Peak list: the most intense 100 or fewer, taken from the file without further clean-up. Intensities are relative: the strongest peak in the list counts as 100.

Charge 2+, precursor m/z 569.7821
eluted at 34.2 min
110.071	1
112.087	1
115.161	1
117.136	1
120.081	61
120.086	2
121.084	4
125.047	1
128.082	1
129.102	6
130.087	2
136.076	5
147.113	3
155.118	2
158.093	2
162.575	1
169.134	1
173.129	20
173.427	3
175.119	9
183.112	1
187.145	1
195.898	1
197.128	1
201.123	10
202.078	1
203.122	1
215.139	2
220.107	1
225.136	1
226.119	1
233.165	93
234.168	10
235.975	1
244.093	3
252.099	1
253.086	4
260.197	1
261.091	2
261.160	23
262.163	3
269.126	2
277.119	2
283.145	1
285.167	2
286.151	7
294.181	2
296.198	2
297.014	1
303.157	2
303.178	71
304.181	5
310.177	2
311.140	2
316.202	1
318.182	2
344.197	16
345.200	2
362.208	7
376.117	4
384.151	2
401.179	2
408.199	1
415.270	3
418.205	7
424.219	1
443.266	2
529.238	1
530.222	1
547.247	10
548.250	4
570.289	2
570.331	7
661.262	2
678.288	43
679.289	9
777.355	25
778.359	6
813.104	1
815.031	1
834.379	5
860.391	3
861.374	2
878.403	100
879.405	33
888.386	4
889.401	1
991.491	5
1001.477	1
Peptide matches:
#1 FITVMEDQR 99%
Modified residues: none
Calculated mass: 1137.5488 Da
Marked peaks: 112.087 immonium R-NH3 | 120.081 immonium F | 121.084 immonium F 13C | 158.093 y1-NH3 | 173.129 int TV-CO | 175.119 y1 | 183.112 int TV-H2O | 187.145 int IT-CO | 197.128 int IT-H2O | 201.123 int TV | 215.139 int IT | 233.165 a2 | 234.168 a2 13C | 244.093 int DQ | 261.091 int ME | 261.160 b2 | 262.163 b2 13C | 285.167 y2-H2O | 286.151 y2-NH3 | 303.178 y2 | 304.181 y2 13C | 344.197 b3-H2O | 345.200 b3-H2O 13C | 362.208 b3 | 376.117 int MED | 401.179 y3-NH3 | 418.205 y3 | 443.266 b4-H2O | 529.238 y4-H2O | 530.222 y4-NH3 | 547.247 y4 | 548.250 y4 13C | 661.262 y5-NH3 | 678.288 y5 | 679.289 y5 13C | 777.355 y6 | 778.359 y6 13C | 860.391 y7-H2O | 861.374 y7-NH3 | 878.403 y7 | 879.405 y7 13C | 991.491 y8

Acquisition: Proteins were digested with trypsin. Instrument and fragmentation method: Orbitrap Fusion, HCD.